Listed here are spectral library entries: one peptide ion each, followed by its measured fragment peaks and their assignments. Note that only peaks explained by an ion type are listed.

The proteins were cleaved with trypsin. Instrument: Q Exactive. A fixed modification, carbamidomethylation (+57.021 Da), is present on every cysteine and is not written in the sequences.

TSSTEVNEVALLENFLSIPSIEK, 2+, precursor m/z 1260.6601
- (185.092, 44) <int PS>
- (213.088, 19) <int TE-H2O>
- (214.117, 12) <int VN>
- (229.118, 14) <int EV>
- (231.098, 27) <int TE>
- (243.133, 27) <int LE>
- (244.092, 55) <int NE>
- (258.144, 52) <y2-H2O>
- (262.118, 13) <int NF>
- (276.154, 72) <y2>
- (280.165, 28) <int SIP-H2O>
- (298.177, 20) <int SIP>
- (300.118, 15) <int STE-H2O>
- (312.156, 25) <int TEV-H2O>
- (318.130, 16) <int STE>
- (325.151, 29) <int EVN-H2O>
- (330.166, 31) <int TEV>
- (339.167, 20) <int LEN-H2O>
- (343.160, 63) <int EVN>
- (357.177, 20) <int LEN>
- (359.153, 23) <b4-H2O>
- (375.203, 15) <int NFL>
- (389.239, 51) <y3>
- (405.161, 30) <int SSTE>
- (414.198, 26) <int NEVA>
- (427.219, 97) <int PSIE>
- (476.271, 47) <y4>
- (488.198, 64) <b5-H2O>
- (506.209, 47) <b5>
- (555.313, 57) <y5-H2O>
- (573.324, 999) <y5>
- (577.283, 15) <a6>
- (587.266, 31) <b6-H2O>
- (605.278, 24) <b6>
- (686.408, 76) <y6>
- (719.318, 17) <b7>
- (755.435, 17) <y7-H2O>
- (773.439, 174) <y7>
- (831.336, 41) <b8-NH3>
- (848.362, 58) <b8>
- (886.524, 86) <y8>
- (947.428, 41) <b9>
- (1000.452, 26) <b10-H2O>
- (1018.466, 37) <b10>
- (1033.590, 26) <y9>
- (1113.544, 22) <b11-H2O>
- (1147.631, 66) <y10>
- (1276.679, 111) <y11>
- (1389.760, 134) <y12>
- (1502.845, 101) <y13>
- (1573.885, 175) <y14>
- (1672.953, 89) <y15>
Confidence in the match: very strong

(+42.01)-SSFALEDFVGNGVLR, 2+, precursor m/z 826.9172
- (120.081, 999) <F immonium>
- (158.093, 38) <y1-NH3>
- (175.118, 300) <y1>
- (199.071, 82) <b2-H2O>
- (271.176, 56) <y2-NH3>
- (288.203, 146) <y2>
- (346.139, 475) <b3-H2O>
- (364.150, 719) <b3>
- (435.187, 753) <b4>
- (444.293, 97) <y4>
- (548.271, 148) <b5>
- (558.335, 103) <y5>
- (615.358, 659) <y6>
- (677.313, 67) <b6>
- (714.427, 342) <y7>
- (861.493, 575) <y8>
- (976.523, 494) <y9>
- (1087.547, 64) <y10-H2O>
- (1105.562, 660) <y10>
- (1218.652, 468) <y11>
- (1289.686, 240) <y12>
Confidence in the match: very strong

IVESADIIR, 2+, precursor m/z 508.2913
- (72.081, 247) <V immonium>
- (86.097, 999) <L/I immonium>
- (175.119, 168) <y1>
- (185.165, 726) <a2>
- (199.180, 11) <int II-CO>
- (201.123, 49) <int VE-CO>
- (213.160, 206) <b2>
- (227.175, 13) <int II>
- (229.118, 49) <int VE>
- (271.176, 37) <y2-NH3>
- (274.103, 21) <int SAD>
- (288.203, 59) <y2>
- (342.202, 12) <b3>
- (387.187, 20) <int VESA>
- (401.286, 204) <y3>
- (403.146, 31) <int ESAD>
- (499.288, 11) <precursor-H2O++>
- (516.314, 45) <y4>
- (587.350, 53) <y5>
- (674.383, 224) <y6>
- (785.414, 98) <y7-H2O>
- (803.425, 473) <y7>
- (902.493, 64) <y8>
Confidence in the match: very strong